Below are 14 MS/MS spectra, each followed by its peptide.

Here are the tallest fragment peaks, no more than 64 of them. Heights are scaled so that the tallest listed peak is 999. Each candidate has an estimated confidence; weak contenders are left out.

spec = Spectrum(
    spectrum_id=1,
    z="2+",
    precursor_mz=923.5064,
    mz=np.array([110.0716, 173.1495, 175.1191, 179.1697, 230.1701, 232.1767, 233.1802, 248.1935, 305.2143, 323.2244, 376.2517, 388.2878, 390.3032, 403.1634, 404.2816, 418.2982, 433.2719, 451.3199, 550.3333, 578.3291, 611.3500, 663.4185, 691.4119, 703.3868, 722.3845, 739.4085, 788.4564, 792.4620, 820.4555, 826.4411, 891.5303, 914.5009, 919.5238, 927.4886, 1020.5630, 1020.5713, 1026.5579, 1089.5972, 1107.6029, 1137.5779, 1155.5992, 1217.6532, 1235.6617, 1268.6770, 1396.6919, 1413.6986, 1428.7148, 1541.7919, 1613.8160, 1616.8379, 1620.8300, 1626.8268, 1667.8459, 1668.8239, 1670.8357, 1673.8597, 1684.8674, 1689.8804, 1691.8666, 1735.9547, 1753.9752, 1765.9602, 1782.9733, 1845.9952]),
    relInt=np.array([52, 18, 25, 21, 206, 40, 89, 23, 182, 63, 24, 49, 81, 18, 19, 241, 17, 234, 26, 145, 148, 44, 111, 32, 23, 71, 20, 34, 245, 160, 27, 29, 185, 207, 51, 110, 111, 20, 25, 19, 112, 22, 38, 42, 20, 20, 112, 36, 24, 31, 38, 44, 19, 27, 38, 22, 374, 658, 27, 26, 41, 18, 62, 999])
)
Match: [+304.2071]-LC[+57.0215]IEVTSQC[+57.0215]K[+304.2071] (confident, 99%)
Modifications: a TMTpro tag on the N-terminus, carbamidomethylation on C2, carbamidomethylation on C9 and a TMTpro tag on K10 | Matched intensity: 62%
Ion assignments: {"305.21": "tag ion", "390.30": "a1", "403.16": "C[+57.0215]IE internal", "418.30": "b1", "451.32": "y1", "550.33": "a2", "578.33": "b2", "611.35": "y2", "663.42": "a3", "691.41": "b3", "722.38": "y3-NH3", "739.41": "y3", "792.46": "a4", "820.46": "b4", "826.44": "y4", "891.53": "a5", "914.50": "precursor-H2O++", "919.52": "b5", "927.49": "y5", "1020.57": "b6", "1026.56": "y6", "1089.60": "b7-H2O", "1107.60": "b7", "1155.60": "y7", "1217.65": "b8-H2O", "1235.66": "b8", "1268.68": "y8", "1428.71": "y9", "1846.00": "precursor"}

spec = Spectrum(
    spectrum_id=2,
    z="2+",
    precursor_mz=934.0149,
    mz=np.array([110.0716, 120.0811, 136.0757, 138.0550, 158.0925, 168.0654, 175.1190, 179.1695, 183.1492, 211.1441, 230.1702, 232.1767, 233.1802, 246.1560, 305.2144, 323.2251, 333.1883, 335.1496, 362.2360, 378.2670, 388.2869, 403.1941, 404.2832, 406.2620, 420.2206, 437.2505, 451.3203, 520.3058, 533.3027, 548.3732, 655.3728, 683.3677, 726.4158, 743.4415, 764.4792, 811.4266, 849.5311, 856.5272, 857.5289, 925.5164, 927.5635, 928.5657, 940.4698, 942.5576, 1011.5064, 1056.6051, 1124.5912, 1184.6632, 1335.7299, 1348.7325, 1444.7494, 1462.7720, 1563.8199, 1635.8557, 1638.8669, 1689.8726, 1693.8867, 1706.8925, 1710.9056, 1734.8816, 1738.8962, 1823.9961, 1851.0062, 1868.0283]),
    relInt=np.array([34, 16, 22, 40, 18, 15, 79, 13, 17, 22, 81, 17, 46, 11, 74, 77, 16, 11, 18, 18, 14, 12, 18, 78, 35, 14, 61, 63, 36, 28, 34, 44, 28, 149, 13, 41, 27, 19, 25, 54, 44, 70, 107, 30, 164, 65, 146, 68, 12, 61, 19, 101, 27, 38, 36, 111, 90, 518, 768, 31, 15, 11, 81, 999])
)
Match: [+304.2071]-TNYQEALPILSSAR (confident, 99%)
Modifications: a TMTpro tag on the N-terminus | Matched intensity: 28%
Ion assignments: {"136.08": "imm(Y)", "158.09": "y1-NH3", "175.12": "y1", "246.16": "y2", "305.21": "tag ion", "333.19": "y3", "378.27": "a1", "403.19": "y4-NH3", "406.26": "b1", "420.22": "y4", "520.31": "b2", "533.30": "y5", "655.37": "a3", "683.37": "b3", "726.42": "y7-NH3", "743.44": "y7", "811.43": "b4", "856.53": "y8", "927.56": "y9", "940.47": "b5", "1011.51": "b6", "1056.61": "y10", "1124.59": "b7", "1184.66": "y11", "1444.75": "y13-NH3"}

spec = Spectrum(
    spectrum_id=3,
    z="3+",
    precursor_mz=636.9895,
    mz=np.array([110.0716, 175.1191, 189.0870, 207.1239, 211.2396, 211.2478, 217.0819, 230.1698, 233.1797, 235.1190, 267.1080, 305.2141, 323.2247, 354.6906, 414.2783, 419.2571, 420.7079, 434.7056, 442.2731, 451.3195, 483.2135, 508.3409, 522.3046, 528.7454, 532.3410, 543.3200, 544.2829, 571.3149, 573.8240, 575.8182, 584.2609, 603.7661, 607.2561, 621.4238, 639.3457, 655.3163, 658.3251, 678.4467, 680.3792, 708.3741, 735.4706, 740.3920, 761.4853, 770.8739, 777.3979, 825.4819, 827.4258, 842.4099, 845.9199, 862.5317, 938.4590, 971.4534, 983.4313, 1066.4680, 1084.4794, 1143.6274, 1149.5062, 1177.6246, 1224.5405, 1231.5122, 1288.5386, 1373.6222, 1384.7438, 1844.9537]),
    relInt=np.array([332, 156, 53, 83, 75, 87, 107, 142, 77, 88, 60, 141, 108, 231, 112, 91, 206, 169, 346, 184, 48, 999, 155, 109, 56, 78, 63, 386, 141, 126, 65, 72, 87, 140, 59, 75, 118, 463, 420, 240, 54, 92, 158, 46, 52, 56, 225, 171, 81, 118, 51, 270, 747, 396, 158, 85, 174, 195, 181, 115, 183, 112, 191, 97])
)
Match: [+304.2071]-HEHC[+57.0215]DTM[+15.9949]GIGK[+304.2071] (confident, 99%)
Modifications: a TMTpro tag on the N-terminus, carbamidomethylation on C4, oxidation on M7 and a TMTpro tag on K11 | Matched intensity: 62%
Ion assignments: {"110.07": "imm(H)", "189.09": "DT-CO internal", "217.08": "DT internal", "267.11": "EH internal", "305.21": "tag ion", "354.69": "b3++", "414.28": "a1", "434.71": "b4++", "442.27": "b1", "451.32": "y1", "483.21": "b5-H2O++", "508.34": "y2", "543.32": "a2", "571.31": "b2", "607.26": "b7-H2O++", "621.42": "y3", "678.45": "y4", "680.38": "a3", "708.37": "b3", "761.49": "y5-CH4SO", "825.48": "y5", "862.53": "y6-CH4SO", "983.43": "b5", "1066.47": "b6-H2O", "1084.48": "b6", "1224.54": "b8-CH4SO", "1231.51": "b7", "1288.54": "b8"}

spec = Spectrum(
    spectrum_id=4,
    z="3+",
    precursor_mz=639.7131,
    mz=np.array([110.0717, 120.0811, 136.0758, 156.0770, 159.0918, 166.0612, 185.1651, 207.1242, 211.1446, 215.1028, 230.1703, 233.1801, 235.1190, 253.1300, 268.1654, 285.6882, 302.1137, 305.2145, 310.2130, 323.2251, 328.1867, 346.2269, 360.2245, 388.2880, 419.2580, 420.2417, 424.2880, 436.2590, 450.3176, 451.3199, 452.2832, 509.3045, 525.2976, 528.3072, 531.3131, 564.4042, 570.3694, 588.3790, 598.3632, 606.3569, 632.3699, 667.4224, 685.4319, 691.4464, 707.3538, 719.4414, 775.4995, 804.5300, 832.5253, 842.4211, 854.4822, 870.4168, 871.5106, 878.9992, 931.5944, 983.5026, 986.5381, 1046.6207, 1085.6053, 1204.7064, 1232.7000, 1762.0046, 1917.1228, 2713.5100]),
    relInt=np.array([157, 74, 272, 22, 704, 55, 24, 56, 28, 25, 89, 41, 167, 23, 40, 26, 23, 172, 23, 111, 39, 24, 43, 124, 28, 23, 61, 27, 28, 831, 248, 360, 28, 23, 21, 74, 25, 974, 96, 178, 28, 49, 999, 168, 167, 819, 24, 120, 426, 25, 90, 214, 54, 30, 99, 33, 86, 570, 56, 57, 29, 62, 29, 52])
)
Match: [+304.2071]-FGPLIVDWPHK[+304.2071] (confident, 99%)
Modifications: a TMTpro tag on the N-terminus and a TMTpro tag on K11 | Matched intensity: 81%
Ion assignments: {"110.07": "imm(H)", "120.08": "imm(F)", "159.09": "imm(W)", "207.12": "PH-CO internal", "211.14": "PL internal", "215.10": "VD internal", "235.12": "PH internal", "268.17": "GPL internal", "302.11": "DW internal", "305.21": "tag ion", "328.19": "IVD internal", "424.29": "a1", "436.26": "y4++", "451.32": "y1", "452.28": "b1", "509.30": "b2", "570.37": "y2-H2O", "588.38": "y2", "606.36": "b3", "667.42": "y3-H2O", "685.43": "y3", "691.45": "a4", "719.44": "b4", "804.53": "a5", "832.53": "b5", "854.48": "y4-NH3", "871.51": "y4", "931.59": "b6", "986.54": "y5", "1046.62": "b7", "1085.61": "y6", "1204.71": "a8", "1232.70": "b8", "1917.12": "precursor"}

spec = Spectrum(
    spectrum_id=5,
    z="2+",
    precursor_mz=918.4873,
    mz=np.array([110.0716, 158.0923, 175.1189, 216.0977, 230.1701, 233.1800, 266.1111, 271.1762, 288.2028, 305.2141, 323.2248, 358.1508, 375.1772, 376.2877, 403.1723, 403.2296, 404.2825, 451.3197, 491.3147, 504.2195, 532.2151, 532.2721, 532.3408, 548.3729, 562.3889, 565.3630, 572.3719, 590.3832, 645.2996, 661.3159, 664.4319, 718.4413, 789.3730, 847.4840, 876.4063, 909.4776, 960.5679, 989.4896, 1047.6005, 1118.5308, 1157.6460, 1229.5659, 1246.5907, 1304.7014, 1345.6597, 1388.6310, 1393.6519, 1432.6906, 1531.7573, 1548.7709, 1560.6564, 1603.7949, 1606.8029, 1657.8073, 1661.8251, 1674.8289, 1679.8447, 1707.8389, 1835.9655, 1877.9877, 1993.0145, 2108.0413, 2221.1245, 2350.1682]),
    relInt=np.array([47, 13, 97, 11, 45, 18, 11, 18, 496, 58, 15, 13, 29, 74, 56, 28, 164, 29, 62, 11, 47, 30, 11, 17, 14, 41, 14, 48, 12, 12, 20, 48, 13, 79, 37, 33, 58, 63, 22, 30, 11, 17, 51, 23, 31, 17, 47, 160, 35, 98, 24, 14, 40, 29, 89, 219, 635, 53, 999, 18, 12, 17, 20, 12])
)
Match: [+304.2071]-VSVQELSQEEDIR (confident, 99%)
Modifications: a TMTpro tag on the N-terminus | Matched intensity: 64%
Ion assignments: {"158.09": "y1-NH3", "175.12": "y1", "216.10": "SQ internal", "271.18": "y2-NH3", "288.20": "y2", "305.21": "tag ion", "376.29": "a1", "403.23": "y3", "404.28": "b1", "491.31": "b2", "532.27": "y4", "562.39": "a3", "572.37": "b3-H2O", "590.38": "b3", "661.32": "y5", "718.44": "b4", "789.37": "y6", "847.48": "b5", "876.41": "y7", "909.48": "precursor-H2O++", "960.57": "b6", "989.49": "y8", "1047.60": "b7", "1118.53": "y9", "1157.65": "b8-H2O", "1229.57": "y10-NH3", "1246.59": "y10", "1304.70": "b9", "1345.66": "y11", "1432.69": "y12", "1531.76": "b11-NH3", "1548.77": "b11", "1835.97": "precursor"}

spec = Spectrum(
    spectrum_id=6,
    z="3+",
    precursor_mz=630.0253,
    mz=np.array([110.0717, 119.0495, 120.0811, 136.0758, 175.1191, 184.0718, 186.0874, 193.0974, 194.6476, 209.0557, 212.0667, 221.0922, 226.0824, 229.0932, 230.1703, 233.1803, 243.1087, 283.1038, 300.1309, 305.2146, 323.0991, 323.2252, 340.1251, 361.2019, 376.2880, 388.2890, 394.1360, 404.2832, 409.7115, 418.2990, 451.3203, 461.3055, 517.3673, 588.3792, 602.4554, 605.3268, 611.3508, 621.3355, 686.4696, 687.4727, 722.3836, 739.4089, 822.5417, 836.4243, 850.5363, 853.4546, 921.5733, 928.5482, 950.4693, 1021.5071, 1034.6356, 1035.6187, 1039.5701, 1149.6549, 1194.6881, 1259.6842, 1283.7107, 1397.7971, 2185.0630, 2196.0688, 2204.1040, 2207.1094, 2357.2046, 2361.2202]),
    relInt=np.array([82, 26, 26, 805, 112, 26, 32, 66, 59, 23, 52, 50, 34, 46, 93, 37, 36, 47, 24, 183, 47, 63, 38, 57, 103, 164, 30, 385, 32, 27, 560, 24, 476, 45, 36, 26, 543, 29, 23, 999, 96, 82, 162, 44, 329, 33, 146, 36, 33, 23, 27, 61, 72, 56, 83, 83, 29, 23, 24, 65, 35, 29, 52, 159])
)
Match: [+304.2071]-VLLGYANNQC[+57.0215]K[+304.2071] (confident, 99%)
Modifications: a TMTpro tag on the N-terminus, carbamidomethylation on C10 and a TMTpro tag on K11 | Matched intensity: 74%
Ion assignments: {"136.08": "imm(Y)", "186.09": "AN internal", "193.10": "GY-CO internal", "221.09": "GY internal", "229.09": "NN internal", "243.11": "NQ internal", "300.13": "ANN internal", "305.21": "tag ion", "376.29": "a1", "404.28": "b1", "451.32": "y1", "517.37": "b2", "602.46": "a3", "611.35": "y2", "687.47": "b4", "722.38": "y3-NH3", "739.41": "y3", "822.54": "a5", "836.42": "y4-NH3", "850.54": "b5", "853.45": "y4", "921.57": "b6", "950.47": "y5-NH3", "1021.51": "y6-NH3", "1035.62": "b7", "1149.65": "b8"}

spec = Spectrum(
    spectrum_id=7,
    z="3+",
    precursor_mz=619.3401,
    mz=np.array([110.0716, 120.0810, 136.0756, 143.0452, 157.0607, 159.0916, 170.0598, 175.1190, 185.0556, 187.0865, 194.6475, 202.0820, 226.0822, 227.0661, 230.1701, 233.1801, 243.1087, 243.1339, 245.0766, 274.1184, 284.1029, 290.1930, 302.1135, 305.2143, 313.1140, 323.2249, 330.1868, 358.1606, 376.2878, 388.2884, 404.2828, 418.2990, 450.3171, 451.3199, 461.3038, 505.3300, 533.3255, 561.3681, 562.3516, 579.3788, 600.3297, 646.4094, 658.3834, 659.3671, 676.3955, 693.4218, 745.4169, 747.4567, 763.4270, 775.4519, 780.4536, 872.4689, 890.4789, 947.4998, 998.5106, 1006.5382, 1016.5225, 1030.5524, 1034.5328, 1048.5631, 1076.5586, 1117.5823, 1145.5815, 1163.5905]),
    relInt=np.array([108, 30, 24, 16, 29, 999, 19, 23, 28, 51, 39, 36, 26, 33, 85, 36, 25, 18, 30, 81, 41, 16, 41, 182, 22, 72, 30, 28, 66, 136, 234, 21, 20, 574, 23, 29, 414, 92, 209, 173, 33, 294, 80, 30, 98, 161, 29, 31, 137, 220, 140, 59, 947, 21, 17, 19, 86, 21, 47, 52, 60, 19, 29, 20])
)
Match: [+304.2071]-VELEDWSNQK[+304.2071] (confident, 99%)
Modifications: a TMTpro tag on the N-terminus and a TMTpro tag on K10 | Matched intensity: 81%
Ion assignments: {"159.09": "imm(W)", "202.08": "SN internal", "227.07": "ED-H2O internal", "243.11": "NQ internal", "243.13": "EL internal", "245.08": "ED internal", "274.12": "WS internal", "290.19": "y2++", "302.11": "DW internal", "305.21": "tag ion", "358.16": "LED internal", "376.29": "a1", "404.28": "b1", "451.32": "y1", "505.33": "a2", "533.33": "b2", "561.37": "y2-H2O", "562.35": "y2-NH3", "579.38": "y2", "646.41": "b3", "676.40": "y3-NH3", "693.42": "y3", "747.46": "a4", "763.43": "y4-NH3", "775.45": "b4", "780.45": "y4", "872.47": "b5-H2O", "890.48": "b5", "1048.56": "a6", "1076.56": "b6", "1145.58": "b7-H2O", "1163.59": "b7"}

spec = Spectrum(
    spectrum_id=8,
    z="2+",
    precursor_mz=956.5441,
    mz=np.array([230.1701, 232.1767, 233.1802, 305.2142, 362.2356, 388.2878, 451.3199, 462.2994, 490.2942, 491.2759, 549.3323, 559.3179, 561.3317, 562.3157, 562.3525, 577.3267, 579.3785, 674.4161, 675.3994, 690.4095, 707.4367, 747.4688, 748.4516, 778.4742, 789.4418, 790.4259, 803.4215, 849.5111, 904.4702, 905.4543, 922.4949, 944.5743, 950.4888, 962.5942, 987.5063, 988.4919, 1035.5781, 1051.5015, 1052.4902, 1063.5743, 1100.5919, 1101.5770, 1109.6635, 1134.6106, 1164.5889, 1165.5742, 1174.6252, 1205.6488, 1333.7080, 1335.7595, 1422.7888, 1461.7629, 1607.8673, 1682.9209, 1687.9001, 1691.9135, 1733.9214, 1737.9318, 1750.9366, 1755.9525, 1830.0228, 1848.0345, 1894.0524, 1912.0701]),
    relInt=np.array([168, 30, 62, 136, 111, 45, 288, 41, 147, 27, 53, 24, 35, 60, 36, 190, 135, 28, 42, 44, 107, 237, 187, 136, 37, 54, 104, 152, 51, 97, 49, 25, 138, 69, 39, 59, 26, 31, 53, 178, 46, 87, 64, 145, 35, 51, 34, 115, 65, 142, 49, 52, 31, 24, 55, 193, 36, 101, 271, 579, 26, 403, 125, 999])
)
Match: [+304.2071]-GQSPEFLAAQQK[+304.2071] (confident, 99%)
Modifications: a TMTpro tag on the N-terminus and a TMTpro tag on K12 | Matched intensity: 52%
Ion assignments: {"305.21": "tag ion", "362.24": "b1", "451.32": "y1", "462.30": "a2", "490.29": "b2", "549.33": "a3", "559.32": "b3-H2O", "562.35": "y2-NH3", "577.33": "b3", "579.38": "y2", "690.41": "y3-NH3", "707.44": "y3", "778.47": "y4", "803.42": "b5", "849.51": "y5", "922.49": "a6", "950.49": "b6", "962.59": "y6", "1035.58": "a7", "1063.57": "b7", "1109.66": "y7", "1134.61": "b8", "1205.65": "b9", "1333.71": "b10", "1335.76": "y9", "1422.79": "y10", "1461.76": "b11", "1912.07": "precursor"}

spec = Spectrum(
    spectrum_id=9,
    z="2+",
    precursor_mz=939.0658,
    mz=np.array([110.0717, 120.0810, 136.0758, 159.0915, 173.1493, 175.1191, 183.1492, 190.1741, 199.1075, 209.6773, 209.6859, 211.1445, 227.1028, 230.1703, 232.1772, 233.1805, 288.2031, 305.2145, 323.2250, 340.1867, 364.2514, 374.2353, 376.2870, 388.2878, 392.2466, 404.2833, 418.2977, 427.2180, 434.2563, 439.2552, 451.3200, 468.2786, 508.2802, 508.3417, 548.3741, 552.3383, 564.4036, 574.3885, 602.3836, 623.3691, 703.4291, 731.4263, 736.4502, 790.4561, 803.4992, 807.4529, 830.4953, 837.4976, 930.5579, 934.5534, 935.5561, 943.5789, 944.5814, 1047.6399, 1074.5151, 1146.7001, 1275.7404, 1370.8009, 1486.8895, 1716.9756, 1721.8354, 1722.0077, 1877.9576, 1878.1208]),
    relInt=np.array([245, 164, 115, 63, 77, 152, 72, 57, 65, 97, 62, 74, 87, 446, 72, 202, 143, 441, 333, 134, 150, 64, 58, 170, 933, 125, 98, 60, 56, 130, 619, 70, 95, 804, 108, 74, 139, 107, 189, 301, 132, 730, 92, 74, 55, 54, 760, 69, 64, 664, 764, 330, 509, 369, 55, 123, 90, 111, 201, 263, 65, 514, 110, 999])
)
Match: [+304.2071]-SPLEVLPTIDGK[+304.2071] (confident, 99%)
Modifications: a TMTpro tag on the N-terminus and a TMTpro tag on K12 | Matched intensity: 57%
Ion assignments: {"183.15": "PL-CO internal", "199.11": "PT internal", "211.14": "PL internal", "305.21": "tag ion", "340.19": "PLE internal", "364.25": "a1", "392.25": "b1", "427.22": "PTID internal", "439.26": "PLEV internal", "451.32": "y1", "508.34": "y2", "552.34": "PLEVL internal", "574.39": "a3", "602.38": "b3", "623.37": "y3", "703.43": "a4", "731.43": "b4", "736.45": "y4", "830.50": "b5", "837.50": "y5", "930.56": "precursor-NH3++", "934.55": "y6", "935.56": "y6 isotope", "943.58": "b6", "1047.64": "y7", "1146.70": "y8", "1275.74": "y9"}

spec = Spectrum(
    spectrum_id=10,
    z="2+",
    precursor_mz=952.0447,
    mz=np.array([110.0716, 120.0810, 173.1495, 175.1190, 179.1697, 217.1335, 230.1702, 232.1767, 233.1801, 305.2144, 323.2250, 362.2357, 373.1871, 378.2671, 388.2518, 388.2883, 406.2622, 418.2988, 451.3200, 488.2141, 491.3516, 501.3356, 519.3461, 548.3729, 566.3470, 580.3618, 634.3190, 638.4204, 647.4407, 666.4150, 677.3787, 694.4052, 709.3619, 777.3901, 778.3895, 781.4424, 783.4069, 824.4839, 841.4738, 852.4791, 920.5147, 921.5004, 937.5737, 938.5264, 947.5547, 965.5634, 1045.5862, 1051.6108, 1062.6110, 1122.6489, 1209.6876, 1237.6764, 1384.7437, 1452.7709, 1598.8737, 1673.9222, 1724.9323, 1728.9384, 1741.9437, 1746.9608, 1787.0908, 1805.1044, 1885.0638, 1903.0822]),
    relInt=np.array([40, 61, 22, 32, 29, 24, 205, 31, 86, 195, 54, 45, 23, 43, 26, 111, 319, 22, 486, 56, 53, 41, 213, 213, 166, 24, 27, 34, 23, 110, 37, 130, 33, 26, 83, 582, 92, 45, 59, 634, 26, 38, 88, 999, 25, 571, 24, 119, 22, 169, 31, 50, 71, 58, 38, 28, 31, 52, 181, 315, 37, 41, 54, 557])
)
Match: [+304.2071]-TIFDALPFQDK[+304.2071] (confident, 99%)
Modifications: a TMTpro tag on the N-terminus and a TMTpro tag on K11 | Matched intensity: 75%
Ion assignments: {"120.08": "imm(F)", "305.21": "tag ion", "373.19": "PFQ internal", "378.27": "a1", "406.26": "b1", "451.32": "y1", "488.21": "PFQD internal", "491.35": "a2", "501.34": "b2-H2O", "519.35": "b2", "566.35": "y2", "638.42": "a3", "666.42": "b3", "677.38": "y3-NH3", "694.41": "y3", "781.44": "b4", "824.48": "a5", "841.47": "y4", "852.48": "b5", "920.51": "y5-H2O", "921.50": "y5-NH3", "937.57": "a6", "938.53": "y5", "947.55": "b6-H2O", "965.56": "b6", "1051.61": "y6", "1062.61": "b7", "1122.65": "y7", "1209.69": "b8", "1237.68": "y8", "1384.74": "y9", "1452.77": "b10", "1903.08": "precursor"}

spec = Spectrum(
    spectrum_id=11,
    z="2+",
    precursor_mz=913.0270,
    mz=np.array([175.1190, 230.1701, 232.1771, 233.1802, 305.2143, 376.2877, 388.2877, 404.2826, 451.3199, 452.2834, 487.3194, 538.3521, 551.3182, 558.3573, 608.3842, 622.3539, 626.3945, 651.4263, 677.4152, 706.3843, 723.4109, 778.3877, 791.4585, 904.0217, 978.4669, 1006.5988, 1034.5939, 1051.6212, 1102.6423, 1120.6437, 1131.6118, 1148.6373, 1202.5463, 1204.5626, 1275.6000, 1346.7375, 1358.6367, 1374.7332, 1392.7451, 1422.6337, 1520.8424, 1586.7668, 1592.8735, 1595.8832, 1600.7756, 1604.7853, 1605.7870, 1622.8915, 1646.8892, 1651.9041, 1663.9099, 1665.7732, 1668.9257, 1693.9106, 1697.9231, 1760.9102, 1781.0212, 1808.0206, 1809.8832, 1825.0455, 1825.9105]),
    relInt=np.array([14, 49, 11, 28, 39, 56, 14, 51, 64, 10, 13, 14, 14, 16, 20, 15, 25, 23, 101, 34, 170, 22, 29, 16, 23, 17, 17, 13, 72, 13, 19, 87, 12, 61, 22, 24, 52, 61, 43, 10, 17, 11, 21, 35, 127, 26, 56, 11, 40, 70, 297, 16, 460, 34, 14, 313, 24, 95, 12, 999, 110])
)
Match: [+304.2071]-FRDPTLNPEK[+304.2071] (confident, 99%)
Modifications: a TMTpro tag on the N-terminus and a TMTpro tag on K10 | Matched intensity: 43%
Ion assignments: {"305.21": "tag ion", "451.32": "y1", "452.28": "b1", "608.38": "b2", "677.42": "y3", "706.38": "b3-NH3", "723.41": "b3", "791.46": "y4", "904.02": "precursor-H2O++", "1006.60": "a6", "1034.59": "b6", "1102.64": "y7", "1120.64": "a7", "1131.61": "b7-NH3", "1148.64": "b7", "1346.74": "a9", "1374.73": "b9", "1825.05": "precursor"}

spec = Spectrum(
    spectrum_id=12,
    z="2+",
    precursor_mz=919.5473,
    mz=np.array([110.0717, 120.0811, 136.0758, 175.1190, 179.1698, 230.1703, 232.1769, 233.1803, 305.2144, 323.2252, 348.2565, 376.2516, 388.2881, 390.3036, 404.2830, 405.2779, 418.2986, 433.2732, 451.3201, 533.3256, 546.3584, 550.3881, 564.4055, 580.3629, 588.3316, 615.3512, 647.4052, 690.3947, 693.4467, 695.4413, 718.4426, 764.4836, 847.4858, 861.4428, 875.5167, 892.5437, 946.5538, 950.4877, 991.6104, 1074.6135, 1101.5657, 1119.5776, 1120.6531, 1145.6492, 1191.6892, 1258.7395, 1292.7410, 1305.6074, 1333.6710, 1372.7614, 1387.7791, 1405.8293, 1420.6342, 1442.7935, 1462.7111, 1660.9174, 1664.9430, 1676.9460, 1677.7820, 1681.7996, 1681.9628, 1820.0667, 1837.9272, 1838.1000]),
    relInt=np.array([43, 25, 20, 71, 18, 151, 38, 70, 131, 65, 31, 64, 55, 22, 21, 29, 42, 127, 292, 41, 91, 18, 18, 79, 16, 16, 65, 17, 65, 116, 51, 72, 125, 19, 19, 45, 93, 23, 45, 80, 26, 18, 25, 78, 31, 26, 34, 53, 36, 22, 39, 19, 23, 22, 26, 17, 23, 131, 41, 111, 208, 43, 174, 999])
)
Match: [+304.2071]-QLTAEVQALEK[+304.2071] (confident, 99%)
Modifications: a TMTpro tag on the N-terminus and a TMTpro tag on K11 | Matched intensity: 57%
Ion assignments: {"305.21": "tag ion", "405.28": "a1", "433.27": "b1", "451.32": "y1", "546.36": "b2", "580.36": "y2", "647.41": "b3", "693.45": "y3", "718.44": "b4", "764.48": "y4", "847.49": "b5", "875.52": "y5-NH3", "892.54": "y5", "946.55": "b6", "991.61": "y6", "1074.61": "b7", "1120.65": "y7", "1145.65": "b8", "1191.69": "y8", "1258.74": "b9", "1292.74": "y9", "1387.78": "b10", "1405.83": "y10", "1838.10": "precursor"}

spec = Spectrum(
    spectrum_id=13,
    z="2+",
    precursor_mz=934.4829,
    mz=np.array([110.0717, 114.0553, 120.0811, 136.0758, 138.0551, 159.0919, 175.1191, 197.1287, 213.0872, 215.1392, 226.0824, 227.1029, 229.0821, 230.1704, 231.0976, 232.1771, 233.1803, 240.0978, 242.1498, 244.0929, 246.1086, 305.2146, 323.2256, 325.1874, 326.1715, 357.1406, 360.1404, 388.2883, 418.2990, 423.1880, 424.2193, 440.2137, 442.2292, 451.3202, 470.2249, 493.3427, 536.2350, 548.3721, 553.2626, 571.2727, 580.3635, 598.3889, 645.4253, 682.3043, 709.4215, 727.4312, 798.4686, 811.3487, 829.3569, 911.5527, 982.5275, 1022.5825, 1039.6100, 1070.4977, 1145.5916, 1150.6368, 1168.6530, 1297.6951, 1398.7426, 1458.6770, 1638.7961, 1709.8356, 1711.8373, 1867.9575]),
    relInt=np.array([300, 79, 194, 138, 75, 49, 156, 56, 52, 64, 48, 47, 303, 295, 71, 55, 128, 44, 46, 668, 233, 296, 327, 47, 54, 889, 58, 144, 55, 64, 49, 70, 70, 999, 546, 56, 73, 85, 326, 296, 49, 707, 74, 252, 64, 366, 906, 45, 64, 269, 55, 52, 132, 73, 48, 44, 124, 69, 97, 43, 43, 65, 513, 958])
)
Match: [+42.0106]-ADQLTEEQIAEFK[+304.2071] (confident, 99%)
Modifications: acetylation on the N-terminus and a TMTpro tag on K13 | Matched intensity: 73%
Ion assignments: {"114.06": "b1", "120.08": "imm(F)", "197.13": "LT-H2O internal", "213.09": "TE-H2O internal", "215.14": "LT internal", "229.08": "b2", "231.10": "TE internal", "242.15": "QL internal", "244.09": "DQ internal", "305.21": "tag ion", "357.14": "b3", "360.14": "TEE internal", "442.23": "a4", "451.32": "y1", "470.22": "b4", "553.26": "b5-H2O", "571.27": "b5", "598.39": "y2", "682.30": "b6-H2O", "709.42": "y3-H2O", "727.43": "y3", "798.47": "y4", "811.35": "b7-H2O", "829.36": "b7", "911.55": "y5", "1022.58": "y6-NH3", "1039.61": "y6", "1070.50": "b9", "1150.64": "y7-H2O", "1168.65": "y7", "1297.70": "y8", "1398.74": "y9", "1867.96": "precursor"}

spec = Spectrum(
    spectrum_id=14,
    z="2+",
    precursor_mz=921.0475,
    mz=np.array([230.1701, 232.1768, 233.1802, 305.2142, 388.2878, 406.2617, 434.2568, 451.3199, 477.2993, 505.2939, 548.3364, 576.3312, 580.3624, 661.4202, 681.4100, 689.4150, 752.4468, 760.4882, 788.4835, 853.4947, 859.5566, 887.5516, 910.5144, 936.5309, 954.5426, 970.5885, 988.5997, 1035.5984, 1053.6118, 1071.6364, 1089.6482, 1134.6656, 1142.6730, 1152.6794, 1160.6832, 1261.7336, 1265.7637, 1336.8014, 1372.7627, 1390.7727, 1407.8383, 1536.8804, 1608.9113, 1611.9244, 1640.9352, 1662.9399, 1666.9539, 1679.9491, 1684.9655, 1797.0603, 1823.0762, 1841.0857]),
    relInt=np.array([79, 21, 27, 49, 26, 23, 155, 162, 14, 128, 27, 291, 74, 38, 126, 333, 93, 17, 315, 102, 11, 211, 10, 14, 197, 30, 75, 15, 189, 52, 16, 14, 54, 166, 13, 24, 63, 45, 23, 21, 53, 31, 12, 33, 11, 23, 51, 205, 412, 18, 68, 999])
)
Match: [+304.2071]-EAAIVVTTATEK[+304.2071] (confident, 99%)
Modifications: a TMTpro tag on the N-terminus and a TMTpro tag on K12 | Matched intensity: 80%
Ion assignments: {"305.21": "tag ion", "406.26": "a1", "434.26": "b1", "451.32": "y1", "477.30": "a2", "505.29": "b2", "548.34": "a3", "576.33": "b3", "580.36": "y2", "661.42": "a4", "681.41": "y3", "689.42": "b4", "752.45": "y4", "760.49": "a5", "788.48": "b5", "853.49": "y5", "859.56": "a6", "887.55": "b6", "936.53": "y6-H2O", "954.54": "y6", "970.59": "b7-H2O", "988.60": "b7", "1035.60": "y7-H2O", "1053.61": "y7", "1071.64": "b8-H2O", "1089.65": "b8", "1134.67": "y8-H2O", "1142.67": "b9-H2O", "1152.68": "y8", "1160.68": "b9", "1261.73": "b10", "1265.76": "y9", "1336.80": "y10", "1372.76": "b11-H2O", "1390.77": "b11", "1407.84": "y11", "1841.09": "precursor"}

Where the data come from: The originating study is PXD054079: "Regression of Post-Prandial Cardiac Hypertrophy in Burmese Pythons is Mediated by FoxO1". The sample was obtained from Python bivittatus. Protease used: trypsin. Instrument = Q Exactive HF-X. Multiply charged fragments may be listed at their singly charged m/z, since the data were charge-deconvoluted.